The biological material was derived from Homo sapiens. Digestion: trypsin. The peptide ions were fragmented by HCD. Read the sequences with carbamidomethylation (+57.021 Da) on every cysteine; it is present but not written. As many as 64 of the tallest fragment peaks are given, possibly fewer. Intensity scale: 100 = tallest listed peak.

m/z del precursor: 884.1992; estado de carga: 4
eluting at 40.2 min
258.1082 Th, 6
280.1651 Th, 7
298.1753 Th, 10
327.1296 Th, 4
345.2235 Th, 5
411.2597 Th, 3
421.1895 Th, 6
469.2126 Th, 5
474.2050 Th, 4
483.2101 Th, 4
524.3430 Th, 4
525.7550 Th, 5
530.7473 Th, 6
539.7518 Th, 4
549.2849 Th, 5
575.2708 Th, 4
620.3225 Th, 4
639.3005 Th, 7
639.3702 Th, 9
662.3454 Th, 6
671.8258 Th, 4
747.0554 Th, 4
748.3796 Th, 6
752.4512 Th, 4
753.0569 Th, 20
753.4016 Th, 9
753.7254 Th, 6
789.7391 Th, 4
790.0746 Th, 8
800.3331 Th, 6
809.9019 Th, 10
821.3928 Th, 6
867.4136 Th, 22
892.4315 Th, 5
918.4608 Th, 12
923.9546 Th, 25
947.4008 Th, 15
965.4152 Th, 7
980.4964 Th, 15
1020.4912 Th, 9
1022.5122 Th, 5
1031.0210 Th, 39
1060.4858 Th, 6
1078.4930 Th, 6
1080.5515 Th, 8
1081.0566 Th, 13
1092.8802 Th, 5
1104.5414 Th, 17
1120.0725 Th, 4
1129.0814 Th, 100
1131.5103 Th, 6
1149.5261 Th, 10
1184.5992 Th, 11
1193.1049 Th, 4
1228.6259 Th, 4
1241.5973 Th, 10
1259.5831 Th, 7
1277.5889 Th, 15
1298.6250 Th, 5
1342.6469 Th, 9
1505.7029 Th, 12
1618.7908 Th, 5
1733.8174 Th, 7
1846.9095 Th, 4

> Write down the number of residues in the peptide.
30 residues.

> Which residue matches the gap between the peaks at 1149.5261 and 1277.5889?
Taking the difference yields 128.0628, in agreement with glutamine (Q), residue mass 128.0586.

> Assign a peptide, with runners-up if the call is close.
  EQSGQKCFLAQPVTLLDIYTHWQQTSELGR: 0.90

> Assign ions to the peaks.
m/z 258.11: b2
m/z 280.17: internal-PVT-H2O
m/z 298.18: internal-PVT
m/z 327.13: b3-H2O
m/z 345.22: y3
m/z 411.26: internal-PVTL
m/z 421.19: internal-CFL
m/z 474.21: b8-H2O(2+)
m/z 483.21: b8(2+)
m/z 524.34: internal-PVTLL
m/z 530.75: b9-H2O(2+)
m/z 539.75: b9(2+)
m/z 549.28: internal-KCFL
m/z 575.27: b10(2+)
m/z 639.30: b11(2+)
m/z 639.37: internal-PVTLLD
m/z 662.35: y6
m/z 671.83: y11(2+)
m/z 753.06: y19(3+)
m/z 800.33: b7-H2O
m/z 809.90: y13(2+)
m/z 867.41: y14(2+)
m/z 918.46: y8
m/z 923.95: y15(2+)
m/z 947.40: b8-H2O
m/z 965.42: b8
m/z 980.50: y16(2+)
m/z 1022.51: y17-NH3(2+)
m/z 1031.02: y17(2+)
m/z 1060.49: b9-H2O
m/z 1078.49: b9
m/z 1080.55: y18(2+)
m/z 1081.06: y18(2+) 13C
m/z 1092.88: y28(3+)
m/z 1104.54: y9
m/z 1120.07: y19-H2O(2+)
m/z 1129.08: y19(2+)
m/z 1149.53: b10
m/z 1184.60: y20-NH3(2+)
m/z 1193.10: y20(2+)
m/z 1228.63: y21(2+)
m/z 1241.60: y10
m/z 1259.58: b11-H2O
m/z 1277.59: b11
m/z 1342.65: y11
m/z 1505.70: y12
m/z 1618.79: y13
m/z 1733.82: y14
m/z 1846.91: y15

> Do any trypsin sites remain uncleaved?
missed=1; after K6.

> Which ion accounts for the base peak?
m/z 1129.0814 corresponds to y19(2+), i.e. the last 19 residues (PVTLLDIYTHWQQTSELGR), charge 2+.

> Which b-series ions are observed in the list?
b2, b8, b9, b10 and b11.